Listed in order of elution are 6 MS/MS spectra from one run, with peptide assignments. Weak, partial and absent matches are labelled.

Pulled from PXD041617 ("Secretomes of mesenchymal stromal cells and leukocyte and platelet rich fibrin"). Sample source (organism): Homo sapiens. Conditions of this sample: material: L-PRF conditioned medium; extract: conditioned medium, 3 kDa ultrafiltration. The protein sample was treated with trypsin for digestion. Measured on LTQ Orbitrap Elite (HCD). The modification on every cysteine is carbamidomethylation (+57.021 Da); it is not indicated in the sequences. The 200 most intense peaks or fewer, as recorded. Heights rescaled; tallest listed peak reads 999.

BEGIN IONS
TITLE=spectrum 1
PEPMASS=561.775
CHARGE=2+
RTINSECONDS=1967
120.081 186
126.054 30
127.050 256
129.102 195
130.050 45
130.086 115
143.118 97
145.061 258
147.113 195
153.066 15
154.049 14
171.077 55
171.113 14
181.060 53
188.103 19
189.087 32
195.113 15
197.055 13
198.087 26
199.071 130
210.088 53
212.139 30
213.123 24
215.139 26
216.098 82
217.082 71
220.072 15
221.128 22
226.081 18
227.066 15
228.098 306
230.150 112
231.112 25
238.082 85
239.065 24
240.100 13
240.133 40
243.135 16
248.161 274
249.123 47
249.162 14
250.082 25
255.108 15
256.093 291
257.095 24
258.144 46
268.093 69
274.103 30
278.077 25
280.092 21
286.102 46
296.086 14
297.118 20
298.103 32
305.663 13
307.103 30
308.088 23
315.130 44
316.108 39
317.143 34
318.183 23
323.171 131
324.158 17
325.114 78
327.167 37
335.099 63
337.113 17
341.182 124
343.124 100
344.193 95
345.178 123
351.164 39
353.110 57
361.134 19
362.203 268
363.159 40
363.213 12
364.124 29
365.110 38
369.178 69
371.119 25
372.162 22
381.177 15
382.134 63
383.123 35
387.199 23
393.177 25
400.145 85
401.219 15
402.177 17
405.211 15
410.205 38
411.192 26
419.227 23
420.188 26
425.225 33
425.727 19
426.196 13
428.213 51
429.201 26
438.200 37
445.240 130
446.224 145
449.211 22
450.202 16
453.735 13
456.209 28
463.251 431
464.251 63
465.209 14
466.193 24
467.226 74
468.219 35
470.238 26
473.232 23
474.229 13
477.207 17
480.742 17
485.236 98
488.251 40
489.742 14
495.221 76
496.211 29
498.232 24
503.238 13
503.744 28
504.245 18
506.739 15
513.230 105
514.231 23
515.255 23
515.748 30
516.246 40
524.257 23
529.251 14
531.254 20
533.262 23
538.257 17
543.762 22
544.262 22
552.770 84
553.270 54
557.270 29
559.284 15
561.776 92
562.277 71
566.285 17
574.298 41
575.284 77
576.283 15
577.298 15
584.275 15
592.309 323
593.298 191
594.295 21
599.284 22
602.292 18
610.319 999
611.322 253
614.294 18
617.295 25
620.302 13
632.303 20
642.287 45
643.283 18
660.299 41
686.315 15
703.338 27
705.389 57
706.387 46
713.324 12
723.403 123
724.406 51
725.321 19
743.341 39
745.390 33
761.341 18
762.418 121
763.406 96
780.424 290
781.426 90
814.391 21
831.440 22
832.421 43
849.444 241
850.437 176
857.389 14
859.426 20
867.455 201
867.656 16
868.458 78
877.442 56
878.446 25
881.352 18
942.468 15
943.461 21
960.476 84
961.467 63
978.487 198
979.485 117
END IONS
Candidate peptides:
1. GSES(-h2o)GIFTNTK	likely, 70%
2. GSE(-h2o)SGIFTNTK	unlikely, 20%
Too few site-determining ions to place the modification firmly.
Fragment annotation (top candidate): 120.08 immonium F, 127.05 b2-H2O, 129.10 y1-H2O, 130.09 y1-NH3, 143.12 int. GI-CO, 145.06 b2, 147.11 y1, 171.08 int. ES(-h2o)-CO, 171.11 int. GI, 181.06 int. ES(-h2o)-H2O, 188.10 int. TN-CO, 189.09 int. SE-CO, 198.09 int. TN-H2O, 199.07 int. ES(-h2o), 216.10 int. TN, 217.08 int. SE, 221.13 int. FT-CO, 230.15 y2-H2O, 231.11 int. FT-H2O, 240.13 int. S(-h2o)GI, 248.16 y2, 249.12 int. FT, 249.16 y2 M+1, 256.09 b3-H2O, 257.10 b3-H2O M+1, 268.09 int. SES(-h2o)-H2O, 274.10 b3, 286.10 int. SES(-h2o), 305.66 y5^2, 315.13 a4, 317.14 int. TNT, 318.18 int. GIF, 325.11 b4-H2O, 343.12 b4, 344.19 y3-H2O, 345.18 y3-NH3, 362.20 y3, 369.18 int. ES(-h2o)GI, 382.13 b5-H2O, 400.15 b5, 419.23 int. GIFT, 425.23 y8^2, 425.73 y8^2 M+1, 445.24 y4-H2O, 446.22 y4-NH3, 463.25 y4, 464.25 y4 M+1, 480.74 y9-H2O^2, 485.24 a6, 489.74 y9^2, 495.22 b6-H2O, 513.23 b6, 514.23 b6 M+1, 524.26 y10-H2O^2, 533.26 y10^2, 552.77 parent-H2O^2, 553.27 parent-H2O^2 M+1, 561.78 parent^2, 562.28 parent^2 M+1, 592.31 y5-H2O, 593.30 y5-NH3, 610.32 y5, 611.32 y5 M+1, 632.30 a7, 642.29 b7-H2O, 660.30 b7, 705.39 y6-H2O, 706.39 y6-H2O M+1, 723.40 y6, 724.41 y6 M+1, 743.34 b8-H2O, 761.34 b8, 762.42 y7-H2O, 780.42 y7, 781.43 y7 M+1, 831.44 y8-H2O, 832.42 y8-NH3, 849.44 y8, 960.48 y9-H2O, 961.47 y9-NH3, 978.49 y9, 979.49 y9 M+1

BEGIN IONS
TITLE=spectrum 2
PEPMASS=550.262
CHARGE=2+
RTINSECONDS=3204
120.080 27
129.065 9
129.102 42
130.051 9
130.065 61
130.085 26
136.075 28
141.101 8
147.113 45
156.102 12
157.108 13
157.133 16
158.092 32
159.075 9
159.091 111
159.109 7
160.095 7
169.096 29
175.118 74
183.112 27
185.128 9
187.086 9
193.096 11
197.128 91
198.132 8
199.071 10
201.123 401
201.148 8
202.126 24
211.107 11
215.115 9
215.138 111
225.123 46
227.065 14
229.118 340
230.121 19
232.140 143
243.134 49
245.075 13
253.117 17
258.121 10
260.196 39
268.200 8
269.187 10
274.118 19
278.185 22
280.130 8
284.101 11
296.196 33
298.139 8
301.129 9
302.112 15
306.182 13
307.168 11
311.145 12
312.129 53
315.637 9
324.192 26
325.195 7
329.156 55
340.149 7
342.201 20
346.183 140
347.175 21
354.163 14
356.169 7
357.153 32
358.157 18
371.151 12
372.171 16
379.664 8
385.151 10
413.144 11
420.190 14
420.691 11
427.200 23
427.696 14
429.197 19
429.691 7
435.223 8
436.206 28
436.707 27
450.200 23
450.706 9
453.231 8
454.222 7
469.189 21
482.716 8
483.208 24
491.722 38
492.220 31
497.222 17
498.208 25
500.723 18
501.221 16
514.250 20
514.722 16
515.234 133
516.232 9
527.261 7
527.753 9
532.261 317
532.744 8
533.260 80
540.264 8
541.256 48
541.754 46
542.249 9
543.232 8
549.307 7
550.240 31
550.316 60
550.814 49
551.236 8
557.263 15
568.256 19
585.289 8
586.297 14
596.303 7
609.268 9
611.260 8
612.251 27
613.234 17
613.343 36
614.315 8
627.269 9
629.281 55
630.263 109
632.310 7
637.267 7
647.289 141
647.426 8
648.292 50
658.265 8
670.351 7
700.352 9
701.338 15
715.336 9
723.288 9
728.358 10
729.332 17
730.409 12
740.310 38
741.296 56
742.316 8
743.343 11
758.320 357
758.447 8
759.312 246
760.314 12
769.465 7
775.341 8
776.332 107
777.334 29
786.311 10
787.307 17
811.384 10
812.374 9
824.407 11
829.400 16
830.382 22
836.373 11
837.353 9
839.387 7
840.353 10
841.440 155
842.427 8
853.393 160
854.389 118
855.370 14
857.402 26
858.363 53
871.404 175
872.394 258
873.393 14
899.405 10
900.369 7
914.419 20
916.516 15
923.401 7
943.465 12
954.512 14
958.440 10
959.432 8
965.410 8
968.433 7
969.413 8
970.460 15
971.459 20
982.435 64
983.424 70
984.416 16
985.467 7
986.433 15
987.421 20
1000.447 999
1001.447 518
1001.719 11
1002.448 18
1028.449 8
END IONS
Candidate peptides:
1. VELE(-h2o)DWNGR	likely, 70%
2. VELED(-h2o)WNGR	unlikely, 20%
Too few site-determining ions to place the modification firmly.
Fragment annotation (top candidate): 157.11 y1-H2O, 158.09 y1-NH3, 159.09 immonium W, 160.10 immonium W M+1, 175.12 y1, 197.13 int. LE(-h2o)-CO, 198.13 int. LE(-h2o)-CO M+1, 199.07 int. E(-h2o)D-CO, 201.12 a2, 202.13 a2 M+1, 211.11 b2-H2O, 215.12 y2-NH3, 215.14 int. EL-CO, 225.12 int. LE(-h2o), 227.07 int. E(-h2o)D, 229.12 b2, 230.12 b2 M+1, 232.14 y2, 243.13 int. EL, 258.12 y4-NH3^2, 274.12 int. DW-CO, 301.13 int. WN, 302.11 int. DW, 315.64 y5-NH3^2, 324.19 b3-H2O, 325.20 b3-H2O M+1, 329.16 y3-NH3, 340.15 int. LE(-h2o)D, 342.20 b3, 346.18 y3, 354.16 int. ELE(-h2o), 371.15 y6-NH3^2, 379.66 y6^2, 413.14 int. E(-h2o)DW, 427.20 y7-H2O^2, 427.70 y7-NH3^2, 435.22 b4-H2O, 436.21 y7^2, 436.71 y7^2 M+1, 453.23 b4, 469.19 int. ELE(-h2o)D, 491.72 y8-H2O^2, 492.22 y8-H2O^2 M+1, 500.72 y8^2, 501.22 y8^2 M+1, 514.25 y4-H2O, 515.23 y4-NH3, 532.26 y4, 533.26 y4 M+1, 540.26 a5, 541.26 parent-H2O^2, 541.75 parent-H2O^2 M+1, 568.26 b5, 629.28 y5-H2O, 630.26 y5-NH3, 647.29 y5, 648.29 y5 M+1, 740.31 y6-H2O, 741.30 y6-NH3, 758.32 y6, 853.39 y7-H2O, 854.39 y7-H2O M+1, 871.40 y7, 982.44 y8-H2O, 983.42 y8-NH3, 1000.45 y8, 1001.45 y8 M+1, 1002.45 y8 M+2

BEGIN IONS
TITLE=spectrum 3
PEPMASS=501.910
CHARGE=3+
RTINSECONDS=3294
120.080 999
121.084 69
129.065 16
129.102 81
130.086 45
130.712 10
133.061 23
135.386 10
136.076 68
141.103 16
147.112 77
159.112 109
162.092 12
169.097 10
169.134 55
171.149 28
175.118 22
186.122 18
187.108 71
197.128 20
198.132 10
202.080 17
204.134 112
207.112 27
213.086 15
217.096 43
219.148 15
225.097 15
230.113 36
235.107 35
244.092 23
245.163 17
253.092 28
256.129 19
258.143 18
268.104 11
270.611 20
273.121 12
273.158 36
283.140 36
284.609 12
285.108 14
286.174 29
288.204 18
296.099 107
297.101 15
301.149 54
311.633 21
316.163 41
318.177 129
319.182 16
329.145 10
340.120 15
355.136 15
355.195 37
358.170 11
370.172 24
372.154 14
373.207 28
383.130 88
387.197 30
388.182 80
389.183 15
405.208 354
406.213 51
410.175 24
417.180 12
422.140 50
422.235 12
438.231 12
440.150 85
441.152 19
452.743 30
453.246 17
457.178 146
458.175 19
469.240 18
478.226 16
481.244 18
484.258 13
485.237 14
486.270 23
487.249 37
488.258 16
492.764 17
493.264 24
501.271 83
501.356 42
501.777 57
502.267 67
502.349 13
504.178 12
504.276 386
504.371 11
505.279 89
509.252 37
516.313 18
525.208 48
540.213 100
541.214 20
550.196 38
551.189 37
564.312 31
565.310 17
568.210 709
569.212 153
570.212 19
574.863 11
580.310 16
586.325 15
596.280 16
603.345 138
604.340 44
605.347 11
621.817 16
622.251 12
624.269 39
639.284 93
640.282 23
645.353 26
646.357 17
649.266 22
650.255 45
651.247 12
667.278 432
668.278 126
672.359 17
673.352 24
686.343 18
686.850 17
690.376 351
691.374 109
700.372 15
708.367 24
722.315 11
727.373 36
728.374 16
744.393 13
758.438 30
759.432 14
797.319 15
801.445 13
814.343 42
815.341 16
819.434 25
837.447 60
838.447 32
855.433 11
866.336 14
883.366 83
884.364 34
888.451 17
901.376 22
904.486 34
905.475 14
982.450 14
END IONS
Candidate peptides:
1. (carb)-DHSGQVFSVVSNGK	probable, 85%
Modifications: carbamylation on the N-terminus
Elemental formula: C63H98N20O23
Residues the ladder does not order: D1-H2
Fragment annotation: 120.08 immonium F, 121.08 immonium F M+1, 129.10 y1-H2O, 130.09 y1-NH3, 147.11 y1, 186.12 y2-H2O, 187.11 y2-NH3, 202.08 int. SN, 204.13 y2, 207.11 int. FS-CO, 217.10 int. FS-H2O, 225.10 int. HS, 235.11 int. FS, 268.10 a2, 273.12 int. SGQ, 284.61 b5^2, 286.17 int. SVV, 296.10 b2, 297.10 b2 M+1, 301.15 y3-NH3, 318.18 y3, 319.18 y3 M+1, 355.14 a3, 358.17 int. VSNG, 373.21 int. SVVS, 383.13 b3, 387.20 y4-H2O, 388.18 y4-NH3, 389.18 y4-NH3 M+1, 405.21 y4, 406.21 y4 M+1, 410.18 int. HSGQ, 422.14 b4-H2O, 440.15 b4, 441.15 b4 M+1, 486.27 y5-H2O, 487.25 y5-NH3, 504.28 y5, 505.28 y5 M+1, 540.21 a5, 541.21 a5 M+1, 550.20 b5-H2O, 551.19 b5-NH3, 568.21 b5, 569.21 b5 M+1, 570.21 b5 M+2, 603.35 y6, 639.28 a6, 640.28 a6 M+1, 649.27 b6-H2O, 650.26 b6-NH3, 667.28 b6, 668.28 b6 M+1, 690.38 y7, 691.37 y7 M+1, 797.32 b7-NH3, 814.34 b7, 815.34 b7 M+1, 819.43 y8-H2O, 837.45 y8, 838.45 y8 M+1, 883.37 b8-H2O, 884.36 b8-H2O M+1, 901.38 b8

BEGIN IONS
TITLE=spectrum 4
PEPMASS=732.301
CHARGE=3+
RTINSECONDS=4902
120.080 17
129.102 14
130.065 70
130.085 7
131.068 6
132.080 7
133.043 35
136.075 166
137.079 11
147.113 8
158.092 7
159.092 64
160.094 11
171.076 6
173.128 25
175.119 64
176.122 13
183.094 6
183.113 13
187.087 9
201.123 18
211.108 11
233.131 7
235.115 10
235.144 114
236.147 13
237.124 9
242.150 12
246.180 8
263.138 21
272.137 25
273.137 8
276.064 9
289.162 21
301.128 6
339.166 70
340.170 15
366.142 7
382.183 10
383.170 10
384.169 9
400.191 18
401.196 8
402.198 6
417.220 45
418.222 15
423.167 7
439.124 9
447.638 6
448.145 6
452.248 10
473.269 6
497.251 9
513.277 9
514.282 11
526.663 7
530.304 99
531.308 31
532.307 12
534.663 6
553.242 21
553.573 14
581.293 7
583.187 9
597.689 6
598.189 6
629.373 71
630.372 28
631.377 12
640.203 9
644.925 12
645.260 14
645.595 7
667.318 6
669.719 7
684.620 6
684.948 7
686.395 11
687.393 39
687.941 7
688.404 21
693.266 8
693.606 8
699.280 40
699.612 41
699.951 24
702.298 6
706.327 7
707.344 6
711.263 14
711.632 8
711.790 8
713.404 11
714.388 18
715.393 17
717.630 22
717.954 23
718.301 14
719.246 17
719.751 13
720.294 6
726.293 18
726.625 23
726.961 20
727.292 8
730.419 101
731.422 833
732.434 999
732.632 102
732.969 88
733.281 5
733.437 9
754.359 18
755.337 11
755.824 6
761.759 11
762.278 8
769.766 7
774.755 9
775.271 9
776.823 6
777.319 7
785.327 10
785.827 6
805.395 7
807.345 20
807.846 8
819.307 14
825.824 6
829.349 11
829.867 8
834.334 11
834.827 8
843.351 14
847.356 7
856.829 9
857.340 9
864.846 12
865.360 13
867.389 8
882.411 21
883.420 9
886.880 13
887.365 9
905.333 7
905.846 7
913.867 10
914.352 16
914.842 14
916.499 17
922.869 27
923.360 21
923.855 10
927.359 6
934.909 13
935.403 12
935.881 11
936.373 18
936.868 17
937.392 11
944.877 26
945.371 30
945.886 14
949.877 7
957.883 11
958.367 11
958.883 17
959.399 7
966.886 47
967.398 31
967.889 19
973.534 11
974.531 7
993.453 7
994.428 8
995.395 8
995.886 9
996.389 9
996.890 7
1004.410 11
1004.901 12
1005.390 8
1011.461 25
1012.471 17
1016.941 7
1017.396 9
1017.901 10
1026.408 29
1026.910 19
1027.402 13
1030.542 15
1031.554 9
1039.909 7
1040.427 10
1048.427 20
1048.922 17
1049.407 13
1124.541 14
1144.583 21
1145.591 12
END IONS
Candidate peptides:
1. VYCDMNTENGGWTVIQNR with a calcium ion in place of two protons (+37.947 Da); the site is not settled	probable, 90%
Fragment annotation: 133.04 immonium C(cam), 136.08 immonium Y, 137.08 immonium Y M+1, 158.09 y1-NH3, 159.09 immonium W, 160.09 immonium W M+1, 173.13 int. TV-CO, 175.12 y1, 176.12 y1 M+1, 183.11 int. TV-H2O, 201.12 int. TV, 235.14 a2, 236.15 a2 M+1, 242.15 int. IQ, 263.14 b2, 272.14 y2-NH3, 273.14 y2-NH3 M+1, 276.06 int. CD, 289.16 y2, 301.13 int. GGW, 400.19 y3-NH3, 401.20 y3-NH3 M+1, 417.22 y3, 418.22 y3 M+1, 423.17 b3, 513.28 y4-NH3, 530.30 y4, 531.31 y4 M+1, 532.31 y4 M+2, 629.37 y5, 630.37 y5 M+1, 631.38 y5 M+2, 644.93 y16^3, 645.26 y16^3 M+1, 645.60 y16^3 M+2, 699.28 y17^3, 699.61 y17^3 M+1, 699.95 y17^3 M+2, 726.29 parent-H2O^3, 726.63 parent-H2O^3 M+1, 726.96 parent-H2O^3 M+2, 727.29 parent-H2O^3 M+3, 730.42 y6, 829.35 y14^2, 916.50 y7, 957.88 y16-H2O^2, 958.37 y16-NH3^2, 966.89 y16^2, 1030.54 y9, 1031.55 y9 M+1, 1039.91 y17-NH3^2, 1144.58 y10, 1145.59 y10 M+1

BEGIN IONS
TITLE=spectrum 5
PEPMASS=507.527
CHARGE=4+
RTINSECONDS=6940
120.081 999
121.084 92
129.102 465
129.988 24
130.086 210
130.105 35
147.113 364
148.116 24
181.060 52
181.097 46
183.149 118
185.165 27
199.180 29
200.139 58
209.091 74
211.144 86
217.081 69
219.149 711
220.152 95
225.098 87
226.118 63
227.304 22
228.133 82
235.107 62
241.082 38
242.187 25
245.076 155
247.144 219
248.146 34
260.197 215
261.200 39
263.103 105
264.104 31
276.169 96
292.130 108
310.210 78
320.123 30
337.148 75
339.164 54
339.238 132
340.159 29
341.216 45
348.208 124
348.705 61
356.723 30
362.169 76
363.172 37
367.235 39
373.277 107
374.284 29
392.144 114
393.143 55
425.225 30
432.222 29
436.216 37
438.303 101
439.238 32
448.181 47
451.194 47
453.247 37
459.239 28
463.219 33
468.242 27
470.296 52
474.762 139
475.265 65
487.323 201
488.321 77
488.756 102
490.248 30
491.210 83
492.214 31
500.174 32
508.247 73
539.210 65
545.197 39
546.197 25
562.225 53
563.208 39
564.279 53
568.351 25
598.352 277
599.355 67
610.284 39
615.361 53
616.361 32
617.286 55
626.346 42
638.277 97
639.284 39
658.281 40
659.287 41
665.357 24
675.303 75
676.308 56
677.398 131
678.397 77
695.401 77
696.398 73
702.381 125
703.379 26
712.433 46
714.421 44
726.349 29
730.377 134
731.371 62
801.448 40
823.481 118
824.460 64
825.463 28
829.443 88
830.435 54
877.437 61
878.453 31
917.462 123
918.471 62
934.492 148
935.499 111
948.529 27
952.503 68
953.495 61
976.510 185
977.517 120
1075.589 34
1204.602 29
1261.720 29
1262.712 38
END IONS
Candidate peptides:
1. VFDEFKPLVEE(-h2o)PQNLIK	possible, 45%
2. VFDEFKPLVE(-h2o)EPQNLIK	possible, 40%
Too few site-determining ions to place the modification firmly.
Fragment annotation (top candidate): 120.08 immonium F, 121.08 immonium F M+1, 129.10 y1-H2O, 130.09 y1-NH3, 130.11 y1-H2O M+1, 147.11 y1, 148.12 y1 M+1, 181.10 int. E(-h2o)P-CO, 183.15 int. PL-CO, 200.14 int. NL-CO, 209.09 int. E(-h2o)P, 211.14 int. PL, 217.08 int. DE-CO, 219.15 a2, 220.15 a2 M+1, 226.12 int. PQ, 228.13 int. NL, 235.11 int. FD-CO, 241.08 int. EE(-h2o), 242.19 y2-H2O, 245.08 int. DE, 247.14 b2, 248.15 b2 M+1, 260.20 y2, 261.20 y2 M+1, 263.10 int. FD, 264.10 int. FD M+1, 276.17 int. FK, 310.21 int. PLV, 337.15 int. E(-h2o)PQ, 339.24 int. KPL, 340.16 int. PQN, 341.22 int. NLI, 348.21 y6-NH3^2, 356.72 y6^2, 362.17 b3, 363.17 b3 M+1, 373.28 y3, 374.28 y3 M+1, 392.14 int. FDE, 432.22 b7^2, 438.30 int. KPLV, 451.19 int. E(-h2o)PQN, 453.25 int. PQNL, 463.22 a4, 468.24 y8-NH3^2, 470.30 y4-NH3, 487.32 y4, 488.76 b8^2, 491.21 b4, 492.21 b4 M+1, 539.21 int. FDEF, 598.35 y5-NH3, 599.36 y5-NH3 M+1, 610.28 a5, 638.28 b5, 639.28 b5 M+1, 695.40 y12^2, 712.43 y6, 823.48 y7, 824.46 y14-H2O^2, 934.49 y8-H2O, 935.50 y8-H2O M+1, 952.50 y8, 976.51 b8, 977.52 b8 M+1, 1075.59 b9, 1204.60 b10, 1261.72 y11

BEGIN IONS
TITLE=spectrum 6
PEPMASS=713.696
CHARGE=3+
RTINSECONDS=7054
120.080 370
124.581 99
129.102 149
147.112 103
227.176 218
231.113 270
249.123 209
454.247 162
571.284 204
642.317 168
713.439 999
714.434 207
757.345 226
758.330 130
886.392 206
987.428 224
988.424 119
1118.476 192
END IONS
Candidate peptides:
1. ILLQGTPVAQMTEDAVD(-h2o)AER	unlikely, 25%
2. ILLQGTPVAQMTEDAVDAE(-h2o)R	unlikely, 15%
Too few site-determining ions to place the modification firmly.
Fragment annotation (top candidate): 227.18 b2, 571.28 y5, 642.32 y6, 757.35 y7, 886.39 y8, 987.43 y9, 988.42 y9 M+1, 1118.48 y10